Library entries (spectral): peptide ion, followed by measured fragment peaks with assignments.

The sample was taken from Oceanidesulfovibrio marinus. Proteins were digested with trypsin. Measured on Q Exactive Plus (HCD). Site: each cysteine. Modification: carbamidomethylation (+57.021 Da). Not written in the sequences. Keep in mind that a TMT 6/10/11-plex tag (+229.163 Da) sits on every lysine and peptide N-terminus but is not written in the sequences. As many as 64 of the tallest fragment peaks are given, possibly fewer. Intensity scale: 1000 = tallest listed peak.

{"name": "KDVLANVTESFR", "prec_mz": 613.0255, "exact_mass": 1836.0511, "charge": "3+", "masses": [110.071,120.081,136.076,158.092,169.097,175.119,207.113,215.139,220.201,220.216,230.170,243.134,248.180,280.219,294.218,302.730,305.160,315.738,351.229,351.731,356.069,357.067,376.275,387.268,392.192,400.769,401.264,409.219,433.297,443.810,457.807,479.329,493.326,498.339,514.364,530.349,538.262,540.343,550.347,585.885,596.342,599.881,607.019,607.352,632.396,639.311,641.397,650.404,705.918,714.928,738.377,749.437,758.442,804.451,823.524,831.458,832.471,839.969,840.470,852.423,910.520,923.457,1036.542,1135.611], "heights": [29,131,31,61,40,278,36,57,26,108,95,62,36,43,67,32,51,86,79,936,50,69,45,28,38,36,252,145,31,84,218,36,164,1000,77,44,26,33,310,39,28,142,93,150,30,123,56,90,33,81,49,57,70,36,26,30,37,243,289,84,27,119,90,107], "ann": ["","imm F","","y1-NH3","","y1","","","","","tag ion","","","","b1++","","y2-NH3","","","b2++","","","","","y3-NH3","","b3++","y3","","","b4++","","b5++","","","","y4","","b6++","","","b7++","precursor-H2O+++","precursor-NH3+++","","y5","b8-H2O++","b8++","b9-H2O++","b9++","y6","b10-H2O++","b10++","","","","","","","y7","","y8","y9","y10"]}
Confidence in the match: confident

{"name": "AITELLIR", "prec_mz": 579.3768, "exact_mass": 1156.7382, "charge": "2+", "masses": [101.071,103.055,116.071,120.081,136.075,143.118,144.839,144.847,149.045,158.092,167.055,171.113,175.119,193.097,198.087,217.097,230.170,234.124,239.094,259.140,271.176,273.212,285.009,286.665,299.061,301.140,301.207,322.184,330.181,340.165,345.156,345.195,350.694,355.069,357.066,376.275,379.236,384.259,414.290,473.255,514.370,536.319,544.328,557.363,570.374,572.323,621.344,643.360,644.379,699.379,700.382,744.460,757.464,768.411,785.471,813.465,857.545,870.549,928.582,983.631,999.624,1000.622,1003.628,1029.554], "heights": [59,25,18,1000,18,46,24,19,22,40,31,29,350,38,25,96,153,18,35,19,60,34,23,25,20,66,80,140,22,29,44,31,44,46,72,52,22,18,35,96,97,51,42,26,19,164,51,127,124,28,759,33,138,18,105,306,43,126,30,32,68,118,52,24], "ann": ["","","","","","","","","","y1-NH3","","","y1","","","","tag ion","","","","y2-NH3","a1","","","","","b1","","","","","","","","","","","y3-NH3","b2","","y4","","","","precursor-H2O++","","","","b4","","","y6","b5","","","","y7","b6","","b7","","","",""]}
Confidence in the match: confident

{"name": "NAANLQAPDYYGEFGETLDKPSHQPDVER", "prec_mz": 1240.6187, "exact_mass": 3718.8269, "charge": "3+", "masses": [137.843,137.880,137.886,137.917,137.923,137.954,137.961,137.991,175.119,230.170,301.663,304.162,310.227,310.310,344.213,387.256,403.229,415.250,486.287,600.330,615.309,685.418,702.383,702.878,711.388,713.414,743.366,768.903,841.473,875.965,880.428,912.510,969.504,1042.532,1043.035,1064.511,1124.591,1135.568,1217.098,1220.943,1226.280,1234.615,1234.946,1298.632,1299.131,1328.667,1329.169,1404.670,1405.169,1421.776,1440.182,1451.720,1536.791,1553.771,1561.265,1618.286,1637.792,1653.798,1659.309,1689.322,1773.359,1773.869,1781.866,2299.069], "heights": [28,103,59,108,67,75,44,32,210,173,31,29,30,32,122,31,324,110,119,155,219,44,29,40,1000,142,56,31,235,78,39,333,51,50,83,202,167,32,31,47,30,38,253,112,230,53,131,89,193,83,55,35,29,96,29,51,35,46,44,31,28,69,63,99], "ann": ["","","","","","","","","y1","tag ion","","y2","","","b1","a2","y3","b2","b3","b4","y5","a5","y10-H2O++","y10-NH3++","y10++","b5","y6","y11++","b6","y13++","y7","b7","","y16++","y16++ iso1","y9","b9","y18++","y19++","","","precursor-H2O+++","precursor-NH3+++","y20++","y20++ iso1","b20++","b20++ iso1","y22++","y22++ iso1","y10","y23++","","y11","","","","","","b26++","","b28++","b28++ iso1","","b19"]}
Confidence in the match: confident

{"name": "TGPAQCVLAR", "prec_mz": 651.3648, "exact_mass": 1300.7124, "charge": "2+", "masses": [110.072,112.087,133.043,149.045,158.092,162.836,162.845,162.961,162.970,167.055,173.150,175.119,175.156,188.159,221.084,225.043,229.129,230.170,239.095,246.155,248.181,285.009,287.192,299.061,303.223,331.217,341.017,342.213,342.697,351.210,355.069,359.028,359.240,376.275,377.208,388.238,418.995,422.712,426.742,429.088,433.296,472.246,486.818,556.329,605.859,608.379,618.337,629.351,633.357,635.844,642.360,684.387,688.400,753.407,844.418,914.487,943.487,971.509,1056.567,1072.554,1127.598,1143.592,1144.594,1147.600], "heights": [41,53,63,108,73,89,80,41,36,171,65,580,110,49,98,182,123,624,240,60,101,115,68,112,99,296,125,93,61,72,297,1000,39,107,141,167,51,153,89,193,36,30,43,53,64,48,37,155,33,57,210,112,29,60,126,111,133,278,110,160,109,145,463,232], "ann": ["","imm R-NH3","imm C(cam)","","y1-NH3","","","","","","","y1","","","","","y2-NH3","tag ion","","y2","","","","","a1","b1","","y3-NH3","","","","","y3","","","b2","","","","","","","","b4","","","y5","","","","precursor-H2O++","b5","","","b6","y8","b7","y9","b8","","b9","","",""]}
Confidence in the match: confident